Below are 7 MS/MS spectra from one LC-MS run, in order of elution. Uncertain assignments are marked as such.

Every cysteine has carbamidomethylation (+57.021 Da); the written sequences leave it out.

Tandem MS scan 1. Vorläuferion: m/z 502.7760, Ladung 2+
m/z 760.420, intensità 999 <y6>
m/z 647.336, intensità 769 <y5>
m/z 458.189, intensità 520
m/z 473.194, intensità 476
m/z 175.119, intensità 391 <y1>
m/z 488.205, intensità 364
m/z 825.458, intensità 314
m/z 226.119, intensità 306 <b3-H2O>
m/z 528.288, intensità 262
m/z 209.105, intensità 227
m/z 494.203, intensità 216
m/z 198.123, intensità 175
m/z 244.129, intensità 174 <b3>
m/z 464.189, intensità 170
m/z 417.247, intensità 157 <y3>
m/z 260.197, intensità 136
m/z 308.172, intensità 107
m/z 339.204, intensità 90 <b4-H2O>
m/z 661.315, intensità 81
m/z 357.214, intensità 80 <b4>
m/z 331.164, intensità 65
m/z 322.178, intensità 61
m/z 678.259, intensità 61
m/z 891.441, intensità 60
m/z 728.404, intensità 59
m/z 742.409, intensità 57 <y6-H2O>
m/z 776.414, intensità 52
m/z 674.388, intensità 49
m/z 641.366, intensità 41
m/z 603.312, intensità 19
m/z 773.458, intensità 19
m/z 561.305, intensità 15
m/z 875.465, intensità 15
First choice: VGSLETELR picked at isotope +1 [0.95]
Intensity explained: 46%
Backbone bonds with an ion: 4 of 8
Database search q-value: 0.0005
From protein: Protein bicaudal D homolog 1 isoform X1 (LOC106609170, A0ABM3DA61)
Residues: 520-528
Taxon: Salmo salar
Observed mass: 1003.537 Da (M+1 peak)
Stretches of unproven order: V1-S3, E5-T6, E7-L8

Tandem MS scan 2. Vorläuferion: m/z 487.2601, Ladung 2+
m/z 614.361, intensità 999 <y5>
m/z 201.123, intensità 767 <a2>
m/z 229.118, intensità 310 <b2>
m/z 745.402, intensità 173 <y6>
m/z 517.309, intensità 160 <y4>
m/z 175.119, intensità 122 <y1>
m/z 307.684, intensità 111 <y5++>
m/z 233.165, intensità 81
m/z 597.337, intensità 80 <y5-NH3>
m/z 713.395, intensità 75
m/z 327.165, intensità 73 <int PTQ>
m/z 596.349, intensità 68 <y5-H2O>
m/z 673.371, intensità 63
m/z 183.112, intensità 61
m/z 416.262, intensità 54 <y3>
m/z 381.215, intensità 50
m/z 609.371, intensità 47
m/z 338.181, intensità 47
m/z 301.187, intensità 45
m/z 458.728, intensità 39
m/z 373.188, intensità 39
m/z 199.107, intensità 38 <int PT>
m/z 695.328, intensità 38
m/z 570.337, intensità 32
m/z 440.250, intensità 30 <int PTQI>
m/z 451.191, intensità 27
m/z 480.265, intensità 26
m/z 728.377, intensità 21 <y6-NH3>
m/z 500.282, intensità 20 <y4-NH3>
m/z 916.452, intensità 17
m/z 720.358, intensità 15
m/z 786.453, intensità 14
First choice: DLMPTQIR [0.99]
Precursor error: -0.6 ppm
Intensity explained: 81%
Backbone bonds with an ion: 5 of 7
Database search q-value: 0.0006
From protein: Complement C5 isoform X1 (c5, A0A1S3PRG9)
Residues: 766-773
Taxon: Salmo salar
Observed mass: 972.506 Da
Stretches of unproven order: D1-L2, Q6-I7

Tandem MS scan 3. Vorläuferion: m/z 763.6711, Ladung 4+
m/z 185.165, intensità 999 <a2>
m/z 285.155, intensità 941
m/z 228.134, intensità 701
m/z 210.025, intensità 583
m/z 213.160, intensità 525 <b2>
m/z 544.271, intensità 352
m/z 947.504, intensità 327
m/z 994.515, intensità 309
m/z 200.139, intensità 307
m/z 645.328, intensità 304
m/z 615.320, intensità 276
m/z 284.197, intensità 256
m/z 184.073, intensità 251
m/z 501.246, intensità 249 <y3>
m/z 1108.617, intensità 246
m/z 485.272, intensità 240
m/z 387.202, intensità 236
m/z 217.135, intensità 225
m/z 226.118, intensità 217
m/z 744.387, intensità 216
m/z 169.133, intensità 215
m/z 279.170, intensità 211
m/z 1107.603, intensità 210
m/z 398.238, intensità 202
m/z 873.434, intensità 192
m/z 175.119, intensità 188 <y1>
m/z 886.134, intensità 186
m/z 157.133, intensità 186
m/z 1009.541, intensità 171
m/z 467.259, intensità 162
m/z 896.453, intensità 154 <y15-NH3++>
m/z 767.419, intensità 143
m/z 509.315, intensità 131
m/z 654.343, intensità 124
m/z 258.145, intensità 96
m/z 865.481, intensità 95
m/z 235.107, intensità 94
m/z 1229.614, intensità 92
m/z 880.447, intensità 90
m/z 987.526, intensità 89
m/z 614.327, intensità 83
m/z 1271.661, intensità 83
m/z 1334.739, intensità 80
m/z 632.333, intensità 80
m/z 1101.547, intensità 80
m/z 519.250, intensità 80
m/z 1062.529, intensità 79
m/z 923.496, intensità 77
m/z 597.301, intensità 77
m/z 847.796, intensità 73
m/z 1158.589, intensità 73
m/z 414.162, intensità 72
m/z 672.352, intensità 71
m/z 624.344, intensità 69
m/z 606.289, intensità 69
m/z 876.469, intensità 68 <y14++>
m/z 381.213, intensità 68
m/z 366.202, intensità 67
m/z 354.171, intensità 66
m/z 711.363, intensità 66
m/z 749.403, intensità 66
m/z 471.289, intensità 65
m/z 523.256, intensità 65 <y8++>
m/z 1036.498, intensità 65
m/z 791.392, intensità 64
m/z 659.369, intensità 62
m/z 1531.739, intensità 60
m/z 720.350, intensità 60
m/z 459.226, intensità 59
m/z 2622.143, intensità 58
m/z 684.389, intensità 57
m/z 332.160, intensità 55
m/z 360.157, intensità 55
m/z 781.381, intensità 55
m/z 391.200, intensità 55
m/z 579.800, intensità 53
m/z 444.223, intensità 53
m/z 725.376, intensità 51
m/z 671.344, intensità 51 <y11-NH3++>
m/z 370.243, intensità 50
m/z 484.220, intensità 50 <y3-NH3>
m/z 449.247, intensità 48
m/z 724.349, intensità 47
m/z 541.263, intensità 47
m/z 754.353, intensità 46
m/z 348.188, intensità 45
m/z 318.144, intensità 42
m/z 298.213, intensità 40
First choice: VLYVTVIPMKPGKHQITVTARSEYYR picked at isotope +2 [0.55]
Observed mass: 3050.655 Da (M+2 peak)

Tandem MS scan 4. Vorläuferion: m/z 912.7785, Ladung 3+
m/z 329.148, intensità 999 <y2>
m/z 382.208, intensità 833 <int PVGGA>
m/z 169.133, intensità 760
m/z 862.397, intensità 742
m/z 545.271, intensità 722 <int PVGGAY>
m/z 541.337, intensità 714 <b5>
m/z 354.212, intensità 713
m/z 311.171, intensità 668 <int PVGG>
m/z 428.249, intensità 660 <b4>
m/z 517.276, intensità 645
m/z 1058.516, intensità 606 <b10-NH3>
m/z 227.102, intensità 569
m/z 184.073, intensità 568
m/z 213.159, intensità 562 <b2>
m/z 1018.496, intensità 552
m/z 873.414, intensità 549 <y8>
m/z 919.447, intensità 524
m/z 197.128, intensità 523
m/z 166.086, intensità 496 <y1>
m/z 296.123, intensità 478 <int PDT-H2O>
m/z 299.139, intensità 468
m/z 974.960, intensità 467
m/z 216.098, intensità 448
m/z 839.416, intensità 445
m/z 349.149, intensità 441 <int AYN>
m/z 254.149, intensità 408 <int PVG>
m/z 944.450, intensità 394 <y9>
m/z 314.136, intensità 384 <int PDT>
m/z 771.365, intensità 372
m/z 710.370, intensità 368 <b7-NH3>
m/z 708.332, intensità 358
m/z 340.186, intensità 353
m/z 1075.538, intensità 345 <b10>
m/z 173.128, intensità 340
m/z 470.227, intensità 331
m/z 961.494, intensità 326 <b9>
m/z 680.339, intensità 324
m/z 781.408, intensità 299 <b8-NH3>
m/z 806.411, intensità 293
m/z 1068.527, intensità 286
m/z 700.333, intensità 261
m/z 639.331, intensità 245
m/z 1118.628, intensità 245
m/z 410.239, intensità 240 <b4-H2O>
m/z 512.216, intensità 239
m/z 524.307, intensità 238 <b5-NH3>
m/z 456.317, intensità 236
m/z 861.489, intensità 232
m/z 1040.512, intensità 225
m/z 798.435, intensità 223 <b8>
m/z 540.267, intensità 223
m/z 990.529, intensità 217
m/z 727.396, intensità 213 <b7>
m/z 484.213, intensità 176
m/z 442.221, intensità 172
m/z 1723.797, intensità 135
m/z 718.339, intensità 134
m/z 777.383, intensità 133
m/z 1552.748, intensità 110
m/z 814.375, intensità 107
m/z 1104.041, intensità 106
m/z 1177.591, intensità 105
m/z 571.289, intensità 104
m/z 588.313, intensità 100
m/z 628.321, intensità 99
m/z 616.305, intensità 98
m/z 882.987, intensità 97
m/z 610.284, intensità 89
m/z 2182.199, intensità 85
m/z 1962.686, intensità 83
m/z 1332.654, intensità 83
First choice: VITNIGEAYNPDTGVFTAPVGGAYYF [0.90]
Precursor error: +0.6 ppm
Intensity explained: 44%
Backbone bonds with an ion: 11 of 25
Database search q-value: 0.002
Observed mass: 2735.314 Da
Stretches of unproven order: V1-I2, T3-N4, G6-E7, P11-T17, P19-Y24

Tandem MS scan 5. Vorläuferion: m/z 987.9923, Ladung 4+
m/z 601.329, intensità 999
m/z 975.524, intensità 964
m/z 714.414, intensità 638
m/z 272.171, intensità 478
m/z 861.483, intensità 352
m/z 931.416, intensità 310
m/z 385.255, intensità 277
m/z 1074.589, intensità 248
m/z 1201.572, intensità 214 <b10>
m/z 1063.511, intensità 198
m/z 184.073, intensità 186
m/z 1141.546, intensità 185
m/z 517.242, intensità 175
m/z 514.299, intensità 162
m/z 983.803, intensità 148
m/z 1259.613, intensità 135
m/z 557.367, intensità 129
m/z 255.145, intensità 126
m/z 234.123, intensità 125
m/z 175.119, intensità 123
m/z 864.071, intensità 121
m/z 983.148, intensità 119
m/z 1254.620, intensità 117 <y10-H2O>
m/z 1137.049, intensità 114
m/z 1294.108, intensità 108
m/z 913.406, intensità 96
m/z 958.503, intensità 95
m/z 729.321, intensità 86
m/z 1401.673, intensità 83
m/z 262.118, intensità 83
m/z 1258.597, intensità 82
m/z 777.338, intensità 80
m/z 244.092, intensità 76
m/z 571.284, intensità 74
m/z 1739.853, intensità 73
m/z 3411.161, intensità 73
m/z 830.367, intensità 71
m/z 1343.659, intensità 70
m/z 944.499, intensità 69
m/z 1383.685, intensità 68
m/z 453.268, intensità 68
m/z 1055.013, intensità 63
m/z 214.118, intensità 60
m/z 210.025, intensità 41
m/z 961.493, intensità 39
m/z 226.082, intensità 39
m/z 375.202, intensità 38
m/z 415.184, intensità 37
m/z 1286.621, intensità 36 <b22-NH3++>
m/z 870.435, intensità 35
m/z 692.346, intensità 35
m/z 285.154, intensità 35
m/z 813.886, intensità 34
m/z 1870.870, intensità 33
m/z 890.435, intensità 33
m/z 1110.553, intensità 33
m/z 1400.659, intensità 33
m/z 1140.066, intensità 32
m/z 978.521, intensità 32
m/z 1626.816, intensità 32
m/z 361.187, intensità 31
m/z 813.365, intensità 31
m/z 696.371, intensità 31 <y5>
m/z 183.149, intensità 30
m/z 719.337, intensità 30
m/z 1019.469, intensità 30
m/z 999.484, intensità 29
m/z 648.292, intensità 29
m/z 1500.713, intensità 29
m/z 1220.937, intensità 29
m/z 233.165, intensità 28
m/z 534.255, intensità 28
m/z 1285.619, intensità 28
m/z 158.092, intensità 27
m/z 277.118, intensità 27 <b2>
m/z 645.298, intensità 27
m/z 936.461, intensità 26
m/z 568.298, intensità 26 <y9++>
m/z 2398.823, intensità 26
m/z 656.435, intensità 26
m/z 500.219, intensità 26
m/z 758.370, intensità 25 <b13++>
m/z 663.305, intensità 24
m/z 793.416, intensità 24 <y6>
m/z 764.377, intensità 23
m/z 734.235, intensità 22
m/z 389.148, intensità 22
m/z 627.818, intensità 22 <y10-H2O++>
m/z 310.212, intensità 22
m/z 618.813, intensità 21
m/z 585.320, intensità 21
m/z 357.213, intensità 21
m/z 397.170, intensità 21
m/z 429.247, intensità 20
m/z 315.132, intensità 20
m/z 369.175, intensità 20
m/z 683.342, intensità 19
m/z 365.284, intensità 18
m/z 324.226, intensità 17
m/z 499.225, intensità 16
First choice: FELPLQDQTEKEGNTARFELELSHENVPVTWYK picked at isotope +1 [0.40]
Observed mass: 3947.940 Da (M+1 peak)

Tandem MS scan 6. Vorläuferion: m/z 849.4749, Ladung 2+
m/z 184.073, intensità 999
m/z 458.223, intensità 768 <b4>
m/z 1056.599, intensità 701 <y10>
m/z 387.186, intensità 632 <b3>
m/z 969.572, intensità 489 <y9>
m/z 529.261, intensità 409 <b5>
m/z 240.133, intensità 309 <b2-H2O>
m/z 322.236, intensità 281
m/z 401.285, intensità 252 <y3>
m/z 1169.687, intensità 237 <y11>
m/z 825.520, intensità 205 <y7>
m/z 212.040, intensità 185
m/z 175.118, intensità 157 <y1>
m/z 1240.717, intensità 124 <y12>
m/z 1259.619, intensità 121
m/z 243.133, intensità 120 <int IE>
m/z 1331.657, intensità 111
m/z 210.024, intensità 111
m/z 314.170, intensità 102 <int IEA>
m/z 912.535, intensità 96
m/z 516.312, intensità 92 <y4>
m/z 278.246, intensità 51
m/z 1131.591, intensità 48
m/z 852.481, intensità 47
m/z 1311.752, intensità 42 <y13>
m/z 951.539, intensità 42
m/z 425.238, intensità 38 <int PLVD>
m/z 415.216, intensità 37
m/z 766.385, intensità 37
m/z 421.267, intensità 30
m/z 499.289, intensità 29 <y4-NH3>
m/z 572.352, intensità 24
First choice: [Carbamyl]-TIEAAISGSPLVDLLR [0.90]
Precursor error: -0.4 ppm
Intensity explained: 68%
Backbone bonds with an ion: 9 of 15
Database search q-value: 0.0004
From protein: LOW QUALITY PROTEIN: complement C3 (LOC106586139, A0A1S3PMF1)
Residues: 976-991
Taxon: Salmo salar
Observed mass: 1696.935 Da
Stretches of unproven order: T1-E3, G8-S9, P10-V12

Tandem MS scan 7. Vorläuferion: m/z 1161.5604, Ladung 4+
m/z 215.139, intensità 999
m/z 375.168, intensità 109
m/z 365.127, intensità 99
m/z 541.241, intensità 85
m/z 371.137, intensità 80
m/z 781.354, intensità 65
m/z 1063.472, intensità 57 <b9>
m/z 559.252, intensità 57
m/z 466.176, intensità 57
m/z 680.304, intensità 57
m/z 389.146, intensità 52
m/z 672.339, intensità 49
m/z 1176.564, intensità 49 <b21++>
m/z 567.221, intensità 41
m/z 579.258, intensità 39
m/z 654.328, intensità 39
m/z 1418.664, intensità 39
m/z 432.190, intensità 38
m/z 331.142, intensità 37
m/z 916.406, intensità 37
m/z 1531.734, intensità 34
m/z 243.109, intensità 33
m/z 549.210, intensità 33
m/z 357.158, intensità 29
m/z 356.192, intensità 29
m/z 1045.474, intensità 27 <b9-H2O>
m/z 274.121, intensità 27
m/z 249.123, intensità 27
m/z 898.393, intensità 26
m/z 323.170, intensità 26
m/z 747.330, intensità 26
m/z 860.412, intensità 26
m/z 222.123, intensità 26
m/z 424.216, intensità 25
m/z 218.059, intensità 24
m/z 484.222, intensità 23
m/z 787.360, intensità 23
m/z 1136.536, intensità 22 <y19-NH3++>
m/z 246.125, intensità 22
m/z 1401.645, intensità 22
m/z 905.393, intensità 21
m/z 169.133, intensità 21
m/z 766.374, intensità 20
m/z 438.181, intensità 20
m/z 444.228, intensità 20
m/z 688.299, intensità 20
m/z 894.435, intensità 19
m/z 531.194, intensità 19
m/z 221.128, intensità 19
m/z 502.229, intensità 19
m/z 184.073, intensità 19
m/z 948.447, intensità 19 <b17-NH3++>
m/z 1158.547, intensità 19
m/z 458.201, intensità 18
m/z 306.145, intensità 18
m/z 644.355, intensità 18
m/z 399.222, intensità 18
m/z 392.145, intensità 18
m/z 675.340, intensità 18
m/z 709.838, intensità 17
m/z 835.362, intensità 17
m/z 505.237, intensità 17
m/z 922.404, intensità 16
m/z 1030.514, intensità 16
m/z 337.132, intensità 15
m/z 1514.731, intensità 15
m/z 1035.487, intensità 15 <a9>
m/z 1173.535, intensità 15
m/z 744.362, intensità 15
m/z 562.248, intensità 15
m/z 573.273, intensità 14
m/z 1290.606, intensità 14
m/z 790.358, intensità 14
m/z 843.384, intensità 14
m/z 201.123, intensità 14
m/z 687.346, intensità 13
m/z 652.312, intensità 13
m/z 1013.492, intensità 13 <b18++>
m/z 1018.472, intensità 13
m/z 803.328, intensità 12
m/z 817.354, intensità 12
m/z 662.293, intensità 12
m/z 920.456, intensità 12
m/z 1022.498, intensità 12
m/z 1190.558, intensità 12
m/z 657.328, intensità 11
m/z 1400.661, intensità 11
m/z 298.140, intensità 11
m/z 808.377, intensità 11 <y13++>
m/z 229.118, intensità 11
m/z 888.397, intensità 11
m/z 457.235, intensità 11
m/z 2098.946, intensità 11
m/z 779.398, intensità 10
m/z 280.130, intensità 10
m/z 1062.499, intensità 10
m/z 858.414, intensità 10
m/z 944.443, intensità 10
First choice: QTITFQSCPHDEAARAVLPTQMLSVDQVFVM[Oxidation]YDSNNELIR picked at isotope +3 [0.10]; or QTITFQSCPHDEAARAVLPTQMLSVDQVFVM[Oxidation]YDSNN[Deamidated]ELIR picked at isotope +2 [0.10]; or QTITFQSCPHDEAARAVLPTQMLSVDQVFVM[Oxidation]YDSN[Deamidated]NELIR picked at isotope +2 [0.05]
Deamidation and a 13C precursor both add about 1 Da.
Observed mass: 4642.212 Da (M+3 peak)

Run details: Material from Salmo salar was analysed. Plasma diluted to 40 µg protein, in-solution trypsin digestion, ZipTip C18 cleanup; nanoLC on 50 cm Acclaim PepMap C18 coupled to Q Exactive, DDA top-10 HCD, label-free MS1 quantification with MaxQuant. The sample: material: blood plasma. Proteins were digested with trypsin. Measured on Q Exactive.